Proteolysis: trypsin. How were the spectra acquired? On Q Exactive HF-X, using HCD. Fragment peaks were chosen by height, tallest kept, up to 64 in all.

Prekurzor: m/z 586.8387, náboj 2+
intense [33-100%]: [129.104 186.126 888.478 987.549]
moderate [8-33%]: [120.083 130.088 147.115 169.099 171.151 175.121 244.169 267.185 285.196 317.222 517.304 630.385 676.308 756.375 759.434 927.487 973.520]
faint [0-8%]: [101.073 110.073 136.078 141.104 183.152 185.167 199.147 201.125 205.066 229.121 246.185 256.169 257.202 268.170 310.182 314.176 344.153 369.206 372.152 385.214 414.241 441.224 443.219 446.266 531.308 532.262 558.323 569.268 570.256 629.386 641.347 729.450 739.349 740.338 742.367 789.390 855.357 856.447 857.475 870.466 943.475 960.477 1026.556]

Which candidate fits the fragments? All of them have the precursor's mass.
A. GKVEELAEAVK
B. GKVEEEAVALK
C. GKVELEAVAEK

Pick A, GKVEELAEAVK.

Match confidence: 0.99
Peak labels:
- y1-H2O, 129.104
- b2, 186.126
- y9, 987.549
- y8, 888.478
- y1, 147.115
- b3, 285.196
- y6, 630.385
- b3-H2O, 267.185
- y7, 759.434
- y1-NH3, 130.088
- y3, 317.222
- y5, 517.304
- b2-NH3, 169.099
- b9, 927.487
- y2, 246.185
- int(EELA), 443.219
- y4, 446.266
- y10^2, 558.323
- int(VE), 229.121
- b8, 856.447
- b10, 1026.556
- b4, 414.241
- int(ELA), 314.176
- int(VE-CO), 201.125
- y8-H2O, 870.466
- int(LAEA), 385.214
- a3, 257.202
- b3-NH3, 268.170